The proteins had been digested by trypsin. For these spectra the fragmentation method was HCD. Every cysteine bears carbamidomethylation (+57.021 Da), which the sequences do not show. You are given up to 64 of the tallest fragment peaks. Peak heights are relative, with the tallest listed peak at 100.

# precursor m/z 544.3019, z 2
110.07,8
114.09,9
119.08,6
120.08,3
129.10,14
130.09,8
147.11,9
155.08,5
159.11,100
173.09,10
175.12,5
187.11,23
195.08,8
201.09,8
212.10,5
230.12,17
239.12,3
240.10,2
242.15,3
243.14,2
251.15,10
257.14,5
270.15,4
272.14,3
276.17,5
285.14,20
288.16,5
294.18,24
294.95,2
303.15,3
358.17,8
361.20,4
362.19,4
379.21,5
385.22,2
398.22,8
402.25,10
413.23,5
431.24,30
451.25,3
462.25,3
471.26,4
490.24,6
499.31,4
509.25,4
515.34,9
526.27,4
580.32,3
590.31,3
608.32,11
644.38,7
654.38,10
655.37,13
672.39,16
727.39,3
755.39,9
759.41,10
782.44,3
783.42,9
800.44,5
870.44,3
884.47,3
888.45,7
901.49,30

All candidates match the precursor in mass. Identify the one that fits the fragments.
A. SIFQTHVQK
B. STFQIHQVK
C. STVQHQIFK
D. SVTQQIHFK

Chosen: D (SVTQQIHFK). Matches (b and y ions) = 1 for A, 1 for B, 5 for C and 9 for D.

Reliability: near certain
Annotated peaks: a2 (159.11) | y7 (901.49) | y3 (431.24) | y2 (294.18) | b2 (187.11) | internal-HF (285.14) | internal-TQ (230.12) | y5 (672.39) | y1-H2O (129.10) | y5-NH3 (655.37) | internal-IH (251.15) | y6-NH3 (783.42) | y1 (147.11) | H immonium (110.07) | internal-TQQ (358.17) | internal-IHF (398.22) | y1-NH3 (130.09) | y2-H2O (276.17) | internal-TQ-H2O (212.10) | b3 (288.16) | internal-QIH (379.21) | y3-H2O (413.23) | y6 (800.44) | internal-TQQI (471.26) | b3-H2O (270.15) | y7-NH3 (884.47) | F immonium (120.08) | internal-QI (242.15) | y7 2+ (451.25)